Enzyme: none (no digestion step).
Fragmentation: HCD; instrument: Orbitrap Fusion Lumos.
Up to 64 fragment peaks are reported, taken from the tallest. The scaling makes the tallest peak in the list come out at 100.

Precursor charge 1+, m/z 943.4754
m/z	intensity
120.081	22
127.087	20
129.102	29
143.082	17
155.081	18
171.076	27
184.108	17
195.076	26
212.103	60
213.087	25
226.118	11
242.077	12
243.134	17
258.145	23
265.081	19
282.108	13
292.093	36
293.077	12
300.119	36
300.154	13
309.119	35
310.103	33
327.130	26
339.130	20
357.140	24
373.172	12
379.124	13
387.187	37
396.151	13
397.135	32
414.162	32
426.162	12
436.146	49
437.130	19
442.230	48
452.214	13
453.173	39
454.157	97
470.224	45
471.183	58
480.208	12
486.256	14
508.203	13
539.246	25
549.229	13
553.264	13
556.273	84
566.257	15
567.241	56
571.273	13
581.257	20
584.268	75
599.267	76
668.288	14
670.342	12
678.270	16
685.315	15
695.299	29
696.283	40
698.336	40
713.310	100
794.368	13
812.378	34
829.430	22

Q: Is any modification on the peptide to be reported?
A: Negative.

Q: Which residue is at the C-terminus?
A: Leucine or isoleucine [L/I].

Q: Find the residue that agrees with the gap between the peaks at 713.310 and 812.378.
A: With a residue mass of 99.068, valine (V) matches the gap of 99.068.

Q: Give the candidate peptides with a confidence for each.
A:
* NPDSGLEVL, confident, 99%

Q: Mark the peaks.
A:
a(2): 184.108
b(2): 212.103
internal PD: 213.087
internal LE: 243.134
internal SGL: 258.145
internal PDS-H2O: 282.108
internal PDS: 300.119
internal GLE: 300.154
b(3): 327.130
internal PDSG: 357.140
internal DSGL: 373.172
internal SGLE: 387.187
b(4)-H2O: 396.151
b(4)-NH3: 397.135
b(4): 414.162
b(5)-H2O: 453.173
b(5)-NH3: 454.157
internal PDSGL: 470.224
b(5): 471.183
a(6): 556.273
b(6)-H2O: 566.257
b(6)-NH3: 567.241
b(6): 584.268
internal PDSGLE: 599.267
a(7): 685.315
b(7)-H2O: 695.299
b(7)-NH3: 696.283
b(7): 713.310
b(8)-H2O: 794.368
b(8): 812.378
y(8): 829.430

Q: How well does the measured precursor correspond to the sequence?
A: The calculated m/z comes out at 943.4731, for an error of +2.4 ppm.

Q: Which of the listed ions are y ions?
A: y8.

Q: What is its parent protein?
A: ATP-dependent RNA helicase DHX33 (DHX33, Q9H6R0), residues 381 to 389.